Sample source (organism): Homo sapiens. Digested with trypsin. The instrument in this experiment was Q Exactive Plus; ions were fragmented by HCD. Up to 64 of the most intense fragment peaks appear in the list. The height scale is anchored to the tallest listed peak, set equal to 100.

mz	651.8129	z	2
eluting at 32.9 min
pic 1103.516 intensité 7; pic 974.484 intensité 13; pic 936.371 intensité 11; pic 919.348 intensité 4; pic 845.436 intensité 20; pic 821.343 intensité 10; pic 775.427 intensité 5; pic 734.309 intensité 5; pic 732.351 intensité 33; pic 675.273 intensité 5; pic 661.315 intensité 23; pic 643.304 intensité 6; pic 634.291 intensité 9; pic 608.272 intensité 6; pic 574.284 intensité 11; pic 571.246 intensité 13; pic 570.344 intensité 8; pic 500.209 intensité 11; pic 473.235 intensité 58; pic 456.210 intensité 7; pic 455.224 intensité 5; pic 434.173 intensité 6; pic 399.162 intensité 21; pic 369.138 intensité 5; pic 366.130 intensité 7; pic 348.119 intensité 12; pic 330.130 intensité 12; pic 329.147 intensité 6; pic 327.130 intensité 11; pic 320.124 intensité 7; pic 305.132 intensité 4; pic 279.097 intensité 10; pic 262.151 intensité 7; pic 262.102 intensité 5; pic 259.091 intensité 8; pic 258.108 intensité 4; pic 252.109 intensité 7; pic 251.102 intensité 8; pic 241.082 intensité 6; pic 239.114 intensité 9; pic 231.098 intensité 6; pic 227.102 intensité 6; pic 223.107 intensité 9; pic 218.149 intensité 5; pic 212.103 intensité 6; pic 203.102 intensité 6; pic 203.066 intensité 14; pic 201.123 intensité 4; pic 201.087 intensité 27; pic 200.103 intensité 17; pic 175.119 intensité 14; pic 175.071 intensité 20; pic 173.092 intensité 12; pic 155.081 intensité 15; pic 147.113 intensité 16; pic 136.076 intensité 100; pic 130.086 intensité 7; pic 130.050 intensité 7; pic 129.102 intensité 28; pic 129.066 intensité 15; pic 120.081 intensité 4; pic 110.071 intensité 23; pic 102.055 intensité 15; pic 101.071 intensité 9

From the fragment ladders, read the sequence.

Precursor m/z 651.8129, charge 2+, neutral mass 1301.611 Da.

y ions, from the C-terminus, starting at water plus a proton (19.018):
y1 147.113: +128.095 = K
y ion 473.235: +326.122 = maybe Y + Y
y ion 574.284: +101.049 = T
y ion 661.315: +87.031 = S
y ion 732.351: +71.036 = A
y ion 845.436: +113.085 = L/I
y ion 974.484: +129.048 = E
y ion 1103.516: +129.032 = E
From the last y ion up to MH+: 199.10 = a gap, perhaps A + Q

b-ion ladder, read starting at the N-terminus, from a single proton (1.007):
b ion 129.066: +128.059 = a gap, perhaps Q, or A + G
b ion 200.103: +71.037 = A
b ion 329.147: +129.044 = E

These singly charged ions give only part of the sequence: [gap 128.059]AEELAST[gap 326.122]K. Each L may be isoleucine.

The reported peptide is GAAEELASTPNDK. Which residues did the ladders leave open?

128.059: GA, 128.059 by calculation
326.122: PND, 326.123 by calculation
Its calculated mass is 1301.610 Da, and the precursor gives 1301.611.

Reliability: very strong, 99%
Peak assignments: {"a(2)": 101.07, "imm. E": 102.06, "b(2)": 129.07, "y(1)-H2O": 129.10, "y(1)-NH3": 130.09, "y(1)": 147.11, "b(3)": 200.10, "int(PND)": 327.13, "b(4)": 329.15, "int(AEE)": 330.13, "y(4)-H2O": 455.22, "y(4)-NH3": 456.21, "y(4)": 473.24, "y(5)": 574.28, "precursor-NH3++": 643.30, "y(6)": 661.32, "y(7)": 732.35, "y(8)": 845.44, "y(9)": 974.48, "y(10)": 1103.52}